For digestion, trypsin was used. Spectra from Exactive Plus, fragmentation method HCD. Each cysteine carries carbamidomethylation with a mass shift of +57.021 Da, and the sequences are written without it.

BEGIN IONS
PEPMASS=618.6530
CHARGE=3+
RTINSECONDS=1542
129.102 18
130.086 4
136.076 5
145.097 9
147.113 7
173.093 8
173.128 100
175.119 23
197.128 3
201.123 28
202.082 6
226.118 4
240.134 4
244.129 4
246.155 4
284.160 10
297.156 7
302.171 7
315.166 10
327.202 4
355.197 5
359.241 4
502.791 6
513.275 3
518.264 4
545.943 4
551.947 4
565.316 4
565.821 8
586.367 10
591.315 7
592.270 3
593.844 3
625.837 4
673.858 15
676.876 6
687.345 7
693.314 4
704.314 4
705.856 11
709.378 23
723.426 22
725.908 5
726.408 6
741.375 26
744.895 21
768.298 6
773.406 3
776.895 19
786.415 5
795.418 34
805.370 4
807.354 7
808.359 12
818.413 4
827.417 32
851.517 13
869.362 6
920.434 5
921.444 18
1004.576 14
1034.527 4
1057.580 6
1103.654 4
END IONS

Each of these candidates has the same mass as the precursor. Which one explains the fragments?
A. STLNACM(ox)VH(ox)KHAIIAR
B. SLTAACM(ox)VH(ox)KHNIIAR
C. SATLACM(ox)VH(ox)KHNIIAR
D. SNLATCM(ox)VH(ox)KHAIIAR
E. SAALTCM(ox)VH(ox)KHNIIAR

Answer: B (SLTAACM(ox)VH(ox)KHNIIAR).

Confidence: 90%
Fragment matches:
| m/z | ion |
|---|---|
| 145.097 | TA-CO internal |
| 173.093 | TA internal |
| 173.128 | a2 |
| 175.119 | y1 |
| 201.123 | b2 |
| 226.118 | TAA-H2O internal |
| 244.129 | TAA internal |
| 246.155 | y2 |
| 284.160 | b3-H2O |
| 302.171 | b3 |
| 355.197 | b4-H2O |
| 359.241 | y3 |
| 502.791 | y8++ |
| 518.264 | y13+++ |
| 551.947 | y14+++ |
| 586.367 | y5 |
| 593.844 | y10-CH4SO++ |
| 625.837 | y10++ |
| 673.858 | y11-CH4SO++ |
| 705.856 | y11++ |
| 709.378 | y12-CH4SO++ |
| 723.426 | y6 |
| 741.375 | y12++ |
| 744.895 | y13-CH4SO++ |
| 776.895 | y13++ |
| 795.418 | y14-CH4SO++ |
| 818.413 | y14-H2O++ |
| 827.417 | y14++ |
| 851.517 | y7 |
| 1004.576 | y8 |